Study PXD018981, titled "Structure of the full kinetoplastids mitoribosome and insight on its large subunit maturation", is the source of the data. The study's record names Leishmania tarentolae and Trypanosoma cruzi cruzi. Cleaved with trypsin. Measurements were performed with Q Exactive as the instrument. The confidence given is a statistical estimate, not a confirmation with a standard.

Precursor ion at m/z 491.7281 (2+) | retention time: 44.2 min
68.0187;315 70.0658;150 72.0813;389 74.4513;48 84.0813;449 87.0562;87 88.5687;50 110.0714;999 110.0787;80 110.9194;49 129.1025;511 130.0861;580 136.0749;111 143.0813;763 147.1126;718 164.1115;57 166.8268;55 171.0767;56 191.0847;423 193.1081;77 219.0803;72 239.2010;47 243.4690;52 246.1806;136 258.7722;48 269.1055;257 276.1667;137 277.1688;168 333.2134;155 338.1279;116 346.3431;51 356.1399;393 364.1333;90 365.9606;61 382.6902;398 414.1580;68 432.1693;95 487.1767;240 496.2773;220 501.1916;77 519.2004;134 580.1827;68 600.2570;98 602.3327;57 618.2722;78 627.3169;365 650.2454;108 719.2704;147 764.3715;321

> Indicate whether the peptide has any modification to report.
Modifications to report: none.

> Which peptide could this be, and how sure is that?
SMHMYSVK, probability 99%

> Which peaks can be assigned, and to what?
110.0714 imm. H | 147.1126 y1 | 130.0861 y1-NH3 | 129.1025 y1-H2O | 84.0813 imm. K-NH3 | 191.0847 a2 | 382.6902 y6 2+ | 356.1399 b3 | 72.0813 imm. V | 627.3169 y5 | 764.3715 y6 | 269.1055 int MH | 487.1767 b4 | 496.2773 y4 | 333.2134 y3 | 719.2704 b6-H2O | 246.1806 y2 | 519.2004 int HMYS | 338.1279 b3-H2O | 136.0749 imm. Y | 650.2454 b5 | 432.1693 int HMY | 219.0803 b2

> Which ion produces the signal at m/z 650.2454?
Identity of m/z 650.2454: b5 - the first 5 residues (SMHMY), charge 1+.

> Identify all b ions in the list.
b2, b3, b4 and b5.

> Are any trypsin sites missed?
No.